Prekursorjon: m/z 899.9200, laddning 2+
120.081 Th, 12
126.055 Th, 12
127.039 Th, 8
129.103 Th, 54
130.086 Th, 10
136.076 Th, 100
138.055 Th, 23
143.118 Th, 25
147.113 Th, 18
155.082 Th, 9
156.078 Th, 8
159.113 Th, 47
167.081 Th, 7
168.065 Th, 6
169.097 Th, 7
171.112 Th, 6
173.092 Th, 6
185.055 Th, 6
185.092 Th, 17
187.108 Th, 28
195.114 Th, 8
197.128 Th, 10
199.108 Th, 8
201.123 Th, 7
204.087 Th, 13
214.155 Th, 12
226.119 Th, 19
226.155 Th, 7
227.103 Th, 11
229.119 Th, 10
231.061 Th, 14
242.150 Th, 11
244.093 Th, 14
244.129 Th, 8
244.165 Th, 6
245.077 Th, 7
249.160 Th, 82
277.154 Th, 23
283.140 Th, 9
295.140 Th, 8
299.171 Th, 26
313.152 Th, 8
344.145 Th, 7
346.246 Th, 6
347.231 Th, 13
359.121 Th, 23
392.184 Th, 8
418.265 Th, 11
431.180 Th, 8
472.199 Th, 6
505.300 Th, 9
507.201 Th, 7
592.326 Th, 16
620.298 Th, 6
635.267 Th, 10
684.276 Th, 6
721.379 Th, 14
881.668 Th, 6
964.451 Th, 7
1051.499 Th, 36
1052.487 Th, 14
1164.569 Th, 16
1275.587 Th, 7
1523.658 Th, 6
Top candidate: YIDDQLSNEESSASIK
P(correct): 99%
Formula: C75H119N19O32; Intensity explained: 48%; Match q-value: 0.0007; Precursor neutral mass: 1797.825 Da
Fragment ions: 147.113 -> y1; 347.231 -> y3; 418.265 -> y4; 505.300 -> y5; 592.326 -> y6; 721.379 -> y7; 964.451 -> y9; 1051.499 -> y10; 1164.569 -> y11; 277.154 -> b2; 392.184 -> b3; 507.201 -> b4; 635.267 -> b5; 129.103 -> y1-H2O; 130.086 -> y1-NH3; 1275.587 -> y12-NH3; 249.160 -> a2; 344.145 -> int(IDD); 359.121 -> int(DDQ); 136.076 -> imm Y

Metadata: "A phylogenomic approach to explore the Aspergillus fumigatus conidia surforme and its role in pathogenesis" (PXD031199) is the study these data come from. Recorded for this sample: material: conidial surface peptides (trypsin shaving); medium: potato dextrose agar. Digestion: trypsin. Mass spectrometer used: Q Exactive HF.